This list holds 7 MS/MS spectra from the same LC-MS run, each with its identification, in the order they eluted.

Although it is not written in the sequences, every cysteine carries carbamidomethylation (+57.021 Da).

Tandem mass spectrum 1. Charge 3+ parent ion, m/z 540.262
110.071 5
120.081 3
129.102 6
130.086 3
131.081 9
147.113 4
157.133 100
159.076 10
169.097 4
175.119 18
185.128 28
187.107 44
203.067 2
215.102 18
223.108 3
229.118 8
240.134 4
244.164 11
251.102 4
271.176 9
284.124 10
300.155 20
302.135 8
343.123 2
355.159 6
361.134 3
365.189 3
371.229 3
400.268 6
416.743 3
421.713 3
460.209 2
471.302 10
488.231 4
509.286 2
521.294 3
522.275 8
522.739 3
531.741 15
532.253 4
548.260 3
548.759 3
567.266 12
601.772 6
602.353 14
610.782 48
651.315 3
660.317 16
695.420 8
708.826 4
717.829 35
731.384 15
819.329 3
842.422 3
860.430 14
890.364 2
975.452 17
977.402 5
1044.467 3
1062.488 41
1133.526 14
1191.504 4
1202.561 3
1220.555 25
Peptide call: ALDVSASDEEMARPK 99%
PTMs: none | Explained intensity: 82% | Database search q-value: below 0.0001 | From protein: Acylamino-acid-releasing enzyme (Apeh, Q8R146)
Assigned peaks:
110.071 5 ?
120.081 3 ?
129.102 6 y1-18
130.086 3 y1-17
131.081 9 internal SA-28
147.113 4 y1
157.133 100 a2
159.076 10 internal SA
169.097 4 internal VS-18
175.119 18 ?
185.128 28 b2
187.107 44 internal VS
203.067 2 internal SD
215.102 18 internal DV
223.108 3 ?
229.118 8 internal LD
240.134 4 ?
244.164 11 y2
251.102 4 ?
271.176 9 ?
284.124 10 internal DVS-18
300.155 20 b3
302.135 8 internal DVS
343.123 2 ?
355.159 6 ?
361.134 3 internal SASD
365.189 3 ?
371.229 3 ?
400.268 6 y3
416.743 3 ?
421.713 3 y7-18(2+)
460.209 2 ?
471.302 10 y4
488.231 4 y8(2+)
509.286 2 ?
521.294 3 ?
522.275 8 ?
522.739 3 y9-18(2+)
531.741 15 y9(2+)
532.253 4 ?
548.260 3 ?
548.759 3 ?
567.266 12 y10(2+)
601.772 6 y11-18(2+)
602.353 14 ?
610.782 48 y11(2+)
651.315 3 y12-18(2+)
660.317 16 y12(2+)
695.420 8 ?
708.826 4 y13-18(2+)
717.829 35 y13(2+)
731.384 15 y6
819.329 3 ?
842.422 3 y7-18
860.430 14 y7
890.364 2 ?
975.452 17 y8
977.402 5 ?
1044.467 3 y9-18
1062.488 41 y9
1133.526 14 y10
1191.504 4 ?
1202.561 3 ?
1220.555 25 y11

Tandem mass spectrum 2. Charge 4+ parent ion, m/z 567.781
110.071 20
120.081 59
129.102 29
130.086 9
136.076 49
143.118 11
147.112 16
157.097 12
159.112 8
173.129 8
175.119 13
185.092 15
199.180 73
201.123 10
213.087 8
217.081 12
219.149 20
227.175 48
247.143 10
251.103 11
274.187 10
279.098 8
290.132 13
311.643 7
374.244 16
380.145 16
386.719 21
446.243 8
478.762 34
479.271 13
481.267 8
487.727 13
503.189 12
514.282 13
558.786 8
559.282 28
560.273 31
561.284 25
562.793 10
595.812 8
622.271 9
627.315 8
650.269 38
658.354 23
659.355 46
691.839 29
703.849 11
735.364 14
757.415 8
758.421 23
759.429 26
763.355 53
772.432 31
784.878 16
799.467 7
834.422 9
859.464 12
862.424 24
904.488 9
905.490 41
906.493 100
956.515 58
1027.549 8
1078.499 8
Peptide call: DRACFLVTDYAPSPDGSIRK 90%
PTMs: only the fixed ones | Explained intensity: 40% | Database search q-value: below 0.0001 | From protein: Voltage-gated potassium channel KCNC3 (Kcnc3, Q63959)
Assigned peaks:
110.071 20 ?
120.081 59 immonium F
129.102 29 y1-18
130.086 9 y1-17
136.076 49 immonium Y
143.118 11 ?
147.112 16 y1
157.097 12 ?
159.112 8 ?
173.129 8 ?
175.119 13 ?
185.092 15 ?
199.180 73 ?
201.123 10 ?
213.087 8 ?
217.081 12 ?
219.149 20 ?
227.175 48 ?
247.143 10 ?
251.103 11 ?
274.187 10 ?
279.098 8 ?
290.132 13 ?
311.643 7 ?
374.244 16 ?
380.145 16 internal TDY
386.719 21 y7(2+)
446.243 8 ?
478.762 34 y9(2+)
479.271 13 ?
481.267 8 ?
487.727 13 ?
503.189 12 ?
514.282 13 y10(2+)
558.786 8 ?
559.282 28 ?
560.273 31 ?
561.284 25 ?
562.793 10 ?
595.812 8 y11(2+)
622.271 9 ?
627.315 8 ?
650.269 38 b5
658.354 23 y6-17
659.355 46 ?
691.839 29 ?
703.849 11 y13(2+)
735.364 14 a6
757.415 8 ?
758.421 23 ?
759.429 26 ?
763.355 53 b6
772.432 31 y7
784.878 16 ?
799.467 7 ?
834.422 9 ?
859.464 12 y8
862.424 24 b7
904.488 9 ?
905.490 41 ?
906.493 100 ?
956.515 58 y9
1027.549 8 y10
1078.499 8 b9

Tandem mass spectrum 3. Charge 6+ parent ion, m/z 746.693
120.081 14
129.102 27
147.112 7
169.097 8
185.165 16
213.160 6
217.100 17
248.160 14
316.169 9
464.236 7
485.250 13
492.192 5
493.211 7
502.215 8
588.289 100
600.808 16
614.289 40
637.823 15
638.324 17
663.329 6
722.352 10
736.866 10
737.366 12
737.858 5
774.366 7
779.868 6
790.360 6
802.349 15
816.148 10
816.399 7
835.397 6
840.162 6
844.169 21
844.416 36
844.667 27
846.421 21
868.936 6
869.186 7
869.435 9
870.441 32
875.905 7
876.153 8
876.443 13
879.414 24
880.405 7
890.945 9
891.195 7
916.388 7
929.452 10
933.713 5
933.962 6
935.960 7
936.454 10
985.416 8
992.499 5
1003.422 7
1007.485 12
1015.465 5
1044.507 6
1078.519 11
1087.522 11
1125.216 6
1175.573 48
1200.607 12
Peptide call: NRDVEMGNSVIEENEMKKPYQLIAQDNEPEKPVADSETK 90%
PTMs: none | Explained intensity: 34% | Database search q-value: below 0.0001 | From protein: Excitatory amino acid transporter 1 (Slc1a3, P56564)
Assigned peaks:
120.081 14 ?
129.102 27 y1-18
147.112 7 y1
169.097 8 ?
185.165 16 ?
213.160 6 ?
217.100 17 ?
248.160 14 y2
316.169 9 ?
464.236 7 y4
485.250 13 b4
492.192 5 ?
493.211 7 b9-18(2+)
502.215 8 b9(2+)
588.289 100 ?
600.808 16 y11(2+)
614.289 40 b5
637.823 15 ?
638.324 17 ?
663.329 6 ?
722.352 10 y13(2+)
736.866 10 ?
737.366 12 ?
737.858 5 ?
774.366 7 ?
779.868 6 y14(2+)
790.360 6 ?
802.349 15 b7
816.148 10 ?
816.399 7 ?
835.397 6 ?
840.162 6 ?
844.169 21 ?
844.416 36 ?
844.667 27 ?
846.421 21 y8
868.936 6 ?
869.186 7 ?
869.435 9 ?
870.441 32 ?
875.905 7 ?
876.153 8 ?
876.443 13 ?
879.414 24 y16(2+)
880.405 7 ?
890.945 9 ?
891.195 7 ?
916.388 7 b8
929.452 10 ?
933.713 5 ?
933.962 6 ?
935.960 7 y17(2+)
936.454 10 y17(2+) isotope
985.416 8 b9-18
992.499 5 y18(2+)
1003.422 7 b9
1007.485 12 ?
1015.465 5 ?
1044.507 6 y27(3+)
1078.519 11 ?
1087.522 11 y28(3+)
1125.216 6 y29(3+)
1175.573 48 ?
1200.607 12 y11

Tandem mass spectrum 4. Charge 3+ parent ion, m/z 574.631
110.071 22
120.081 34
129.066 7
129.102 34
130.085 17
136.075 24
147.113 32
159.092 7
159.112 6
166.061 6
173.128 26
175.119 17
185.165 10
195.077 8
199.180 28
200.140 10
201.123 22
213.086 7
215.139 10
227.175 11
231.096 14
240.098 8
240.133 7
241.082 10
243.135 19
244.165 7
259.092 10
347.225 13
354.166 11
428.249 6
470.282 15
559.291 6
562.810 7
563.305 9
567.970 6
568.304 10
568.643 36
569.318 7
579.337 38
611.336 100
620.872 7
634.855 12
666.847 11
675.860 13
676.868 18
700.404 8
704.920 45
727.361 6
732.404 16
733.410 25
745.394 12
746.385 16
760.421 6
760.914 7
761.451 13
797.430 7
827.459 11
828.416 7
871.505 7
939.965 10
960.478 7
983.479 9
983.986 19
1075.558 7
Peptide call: EELEPM[Oxidation]VFREVTVK 90%
PTMs: oxidation on M6 | Explained intensity: 39% | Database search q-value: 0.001 | From protein: Prolyl endopeptidase (Prep, Q9QUR6)
Assigned peaks:
110.071 22 ?
120.081 34 immonium F
129.066 7 ?
129.102 34 y1-18
130.085 17 y1-17
136.075 24 ?
147.113 32 y1
159.092 7 ?
159.112 6 ?
166.061 6 ?
173.128 26 ?
175.119 17 ?
185.165 10 ?
195.077 8 ?
199.180 28 ?
200.140 10 ?
201.123 22 ?
213.086 7 ?
215.139 10 y4-17(2+)
227.175 11 ?
231.096 14 a2
240.098 8 ?
240.133 7 ?
241.082 10 b2-18
243.135 19 ?
244.165 7 ?
259.092 10 b2
347.225 13 y3
354.166 11 b3-18
428.249 6 ?
470.282 15 ?
559.291 6 ?
562.810 7 y9(2+)
563.305 9 ?
567.970 6 ?
568.304 10 ?
568.643 36 ?
569.318 7 ?
579.337 38 y10-64(2+)
611.336 100 y10(2+)
620.872 7 ?
634.855 12 ?
666.847 11 y11-18(2+)
675.860 13 y11(2+)
676.868 18 ?
700.404 8 y12-64(2+)
704.920 45 ?
727.361 6 ?
732.404 16 y12(2+)
733.410 25 ?
745.394 12 ?
746.385 16 ?
760.421 6 ?
760.914 7 ?
761.451 13 ?
797.430 7 ?
827.459 11 ?
828.416 7 ?
871.505 7 ?
939.965 10 ?
960.478 7 ?
983.479 9 ?
983.986 19 ?
1075.558 7 ?

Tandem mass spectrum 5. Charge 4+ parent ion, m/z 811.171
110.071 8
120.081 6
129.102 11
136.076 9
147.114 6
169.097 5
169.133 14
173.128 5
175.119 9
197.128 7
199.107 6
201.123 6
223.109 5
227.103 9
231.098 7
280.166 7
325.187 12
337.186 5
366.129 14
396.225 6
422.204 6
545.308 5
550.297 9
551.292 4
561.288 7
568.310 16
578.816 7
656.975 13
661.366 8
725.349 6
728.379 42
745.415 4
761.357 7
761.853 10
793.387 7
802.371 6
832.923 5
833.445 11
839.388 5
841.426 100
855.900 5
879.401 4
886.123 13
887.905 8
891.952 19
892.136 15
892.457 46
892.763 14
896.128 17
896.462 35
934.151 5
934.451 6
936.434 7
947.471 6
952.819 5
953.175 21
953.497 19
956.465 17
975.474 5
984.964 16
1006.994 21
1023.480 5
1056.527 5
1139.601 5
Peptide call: TAPVQAPPAPVTVTETPEPAMPSGVYRPPGAR 90%
PTMs: none | Explained intensity: 52% | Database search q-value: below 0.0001 | From protein: Protein CDV3 (Cdv3, Q4VAA2)
Assigned peaks:
110.071 8 ?
120.081 6 ?
129.102 11 ?
136.076 9 immonium Y
147.114 6 ?
169.097 5 internal AP
169.133 14 internal PV-28
173.128 5 internal VT-28
175.119 9 y1
197.128 7 internal PV
199.107 6 internal TP
201.123 6 internal VT
223.109 5 ?
227.103 9 internal PE
231.098 7 internal TE
280.166 7 ?
325.187 12 internal PVQ
337.186 5 internal APPA
366.129 14 ?
396.225 6 internal APVQ
422.204 6 ?
545.308 5 ?
550.297 9 b6-18
551.292 4 b6-17
561.288 7 y16(3+)
568.310 16 b6
578.816 7 y11(2+)
656.975 13 ?
661.366 8 ?
725.349 6 ?
728.379 42 y14(2+)
745.415 4 ?
761.357 7 ?
761.853 10 ?
793.387 7 ?
802.371 6 ?
832.923 5 y16-17(2+)
833.445 11 b9
839.388 5 ?
841.426 100 y16(2+)
855.900 5 ?
879.401 4 ?
886.123 13 ?
887.905 8 ?
891.952 19 y17(2+)
892.136 15 y26(3+)
892.457 46 ?
892.763 14 ?
896.128 17 ?
896.462 35 ?
934.151 5 ?
934.451 6 ?
936.434 7 ?
947.471 6 y18-18(2+)
952.819 5 ?
953.175 21 ?
953.497 19 ?
956.465 17 y18(2+)
975.474 5 ?
984.964 16 ?
1006.994 21 y19(2+)
1023.480 5 ?
1056.527 5 y20(2+)
1139.601 5 y11-17

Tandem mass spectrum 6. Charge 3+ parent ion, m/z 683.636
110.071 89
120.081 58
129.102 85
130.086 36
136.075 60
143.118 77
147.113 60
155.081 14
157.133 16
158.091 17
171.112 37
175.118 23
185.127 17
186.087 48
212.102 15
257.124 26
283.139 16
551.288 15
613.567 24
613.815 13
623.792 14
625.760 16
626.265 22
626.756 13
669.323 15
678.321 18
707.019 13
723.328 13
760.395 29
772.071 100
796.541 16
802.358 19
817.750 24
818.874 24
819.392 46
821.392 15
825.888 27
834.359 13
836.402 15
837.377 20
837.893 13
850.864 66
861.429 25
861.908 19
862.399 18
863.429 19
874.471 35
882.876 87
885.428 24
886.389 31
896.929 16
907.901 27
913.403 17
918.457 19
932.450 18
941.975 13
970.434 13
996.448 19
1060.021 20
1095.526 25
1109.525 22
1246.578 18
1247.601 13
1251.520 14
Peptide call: GLNPFERDSM[Oxidation]YSQM[Oxidation]WR 90%
PTMs: oxidation on M10 and oxidation on M14 | Explained intensity: 25% | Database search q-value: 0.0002
Assigned peaks:
110.071 89 ?
120.081 58 immonium F
129.102 85 ?
130.086 36 ?
136.075 60 immonium Y
143.118 77 a2
147.113 60 ?
155.081 14 ?
157.133 16 ?
158.091 17 y1-17
171.112 37 b2
175.118 23 y1
185.127 17 ?
186.087 48 ?
212.102 15 ?
257.124 26 ?
283.139 16 ?
551.288 15 ?
613.567 24 ?
613.815 13 ?
623.792 14 ?
625.760 16 ?
626.265 22 ?
626.756 13 ?
669.323 15 ?
678.321 18 ?
707.019 13 ?
723.328 13 y5
760.395 29 ?
772.071 100 ?
796.541 16 ?
802.358 19 y12-64(2+)
817.750 24 ?
818.874 24 ?
819.392 46 ?
821.392 15 ?
825.888 27 ?
834.359 13 y12(2+)
836.402 15 ?
837.377 20 ?
837.893 13 ?
850.864 66 ?
861.429 25 ?
861.908 19 ?
862.399 18 ?
863.429 19 ?
874.471 35 ?
882.876 87 y13(2+)
885.428 24 ?
886.389 31 y6
896.929 16 ?
907.901 27 ?
913.403 17 ?
918.457 19 ?
932.450 18 ?
941.975 13 ?
970.434 13 ?
996.448 19 y15(2+)
1060.021 20 ?
1095.526 25 ?
1109.525 22 ?
1246.578 18 ?
1247.601 13 ?
1251.520 14 ?

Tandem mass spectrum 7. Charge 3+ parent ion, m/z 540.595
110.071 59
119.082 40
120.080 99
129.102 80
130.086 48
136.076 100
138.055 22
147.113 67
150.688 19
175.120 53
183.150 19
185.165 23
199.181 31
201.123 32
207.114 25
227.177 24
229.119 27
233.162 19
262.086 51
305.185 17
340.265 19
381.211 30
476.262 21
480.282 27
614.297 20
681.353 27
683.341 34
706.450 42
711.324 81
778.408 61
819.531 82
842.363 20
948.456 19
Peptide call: RFMFEMPFTQTGK 90%
PTMs: none | Explained intensity: 37% | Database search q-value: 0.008
Assigned peaks:
110.071 59 ?
119.082 40 ?
120.080 99 immonium F
129.102 80 y1-18
130.086 48 y1-17
136.076 100 ?
138.055 22 ?
147.113 67 y1
150.688 19 ?
175.120 53 ?
183.150 19 ?
185.165 23 ?
199.181 31 ?
201.123 32 ?
207.114 25 ?
227.177 24 ?
229.119 27 ?
233.162 19 ?
262.086 51 ?
305.185 17 y3
340.265 19 ?
381.211 30 ?
476.262 21 ?
480.282 27 ?
614.297 20 ?
681.353 27 y6
683.341 34 ?
706.450 42 ?
711.324 81 b5
778.408 61 y7
819.531 82 ?
842.363 20 b6
948.456 19 ?

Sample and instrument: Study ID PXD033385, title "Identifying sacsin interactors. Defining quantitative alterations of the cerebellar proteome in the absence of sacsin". The study's record names Homo sapiens and Mus musculus. Sample conditions: strain: C57BL/6; material: cerebellum; genotype: wild type; extract: whole tissue lysate (8 M urea); method: Orbitrap Exploris 480. The proteins were cleaved with trypsin. How were the ions fragmented? By HCD.